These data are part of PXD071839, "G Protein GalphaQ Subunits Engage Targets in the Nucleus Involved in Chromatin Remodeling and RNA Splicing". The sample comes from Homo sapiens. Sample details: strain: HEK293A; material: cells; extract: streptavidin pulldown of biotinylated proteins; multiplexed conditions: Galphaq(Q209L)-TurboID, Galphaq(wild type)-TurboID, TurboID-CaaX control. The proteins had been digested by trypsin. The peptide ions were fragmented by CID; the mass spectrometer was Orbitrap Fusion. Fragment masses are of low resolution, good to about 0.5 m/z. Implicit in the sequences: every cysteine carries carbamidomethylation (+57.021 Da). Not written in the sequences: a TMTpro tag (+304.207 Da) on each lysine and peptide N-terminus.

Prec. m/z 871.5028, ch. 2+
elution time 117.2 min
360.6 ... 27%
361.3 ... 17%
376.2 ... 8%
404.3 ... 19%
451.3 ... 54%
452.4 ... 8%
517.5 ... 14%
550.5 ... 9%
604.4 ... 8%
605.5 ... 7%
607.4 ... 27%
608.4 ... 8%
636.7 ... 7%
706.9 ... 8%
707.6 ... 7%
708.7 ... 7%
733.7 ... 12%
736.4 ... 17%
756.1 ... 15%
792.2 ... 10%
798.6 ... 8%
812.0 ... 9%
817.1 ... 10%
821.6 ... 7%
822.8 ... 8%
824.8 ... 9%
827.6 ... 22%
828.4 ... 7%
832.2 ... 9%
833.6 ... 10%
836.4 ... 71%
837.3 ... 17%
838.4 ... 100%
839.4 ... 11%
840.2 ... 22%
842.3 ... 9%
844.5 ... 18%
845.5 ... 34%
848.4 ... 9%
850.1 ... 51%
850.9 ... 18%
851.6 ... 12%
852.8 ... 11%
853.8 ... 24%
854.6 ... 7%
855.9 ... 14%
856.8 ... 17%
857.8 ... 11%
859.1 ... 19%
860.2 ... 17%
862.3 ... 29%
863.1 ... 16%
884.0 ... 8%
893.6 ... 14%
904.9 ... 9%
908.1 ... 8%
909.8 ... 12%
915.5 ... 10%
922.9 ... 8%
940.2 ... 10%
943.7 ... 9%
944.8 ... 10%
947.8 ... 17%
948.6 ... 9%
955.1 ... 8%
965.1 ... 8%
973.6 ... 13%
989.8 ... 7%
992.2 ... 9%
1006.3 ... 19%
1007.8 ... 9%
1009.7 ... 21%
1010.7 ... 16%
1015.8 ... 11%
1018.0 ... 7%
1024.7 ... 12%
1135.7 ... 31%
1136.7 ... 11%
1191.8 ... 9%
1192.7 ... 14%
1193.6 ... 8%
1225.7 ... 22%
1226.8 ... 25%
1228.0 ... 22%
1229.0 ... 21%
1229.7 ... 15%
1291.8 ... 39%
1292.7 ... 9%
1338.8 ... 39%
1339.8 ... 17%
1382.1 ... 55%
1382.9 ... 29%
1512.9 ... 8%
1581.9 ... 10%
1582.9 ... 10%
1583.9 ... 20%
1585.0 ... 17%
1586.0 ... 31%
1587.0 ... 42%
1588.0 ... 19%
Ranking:
1) VLSECIEGVK: 99%
Modifications: only the fixed ones
Error: -1.8 ppm
Intensity explained: 24%
Bond coverage: 9 of 9
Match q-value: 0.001
Protein's organism: Homo sapiens
Order not fixed by the main ion series: none
Identified fragments: 451.3 (y1), 550.5 (y2), 607.4 (y3), 736.4 (y4), 1009.7 (y6), 1225.7 (y8), 1338.8 (y9), 404.3 (b1), 517.5 (b2), 604.4 (b3), 893.6 (b5), 1135.7 (b7), 1192.7 (b8), 1291.8 (b9), 452.4 (y1 isotope), 608.4 (y3 isotope), 1010.7 (y6 isotope), 1136.7 (b7 isotope), 1193.6 (b8 isotope), 1292.7 (b9 isotope), 1339.8 (y9 isotope)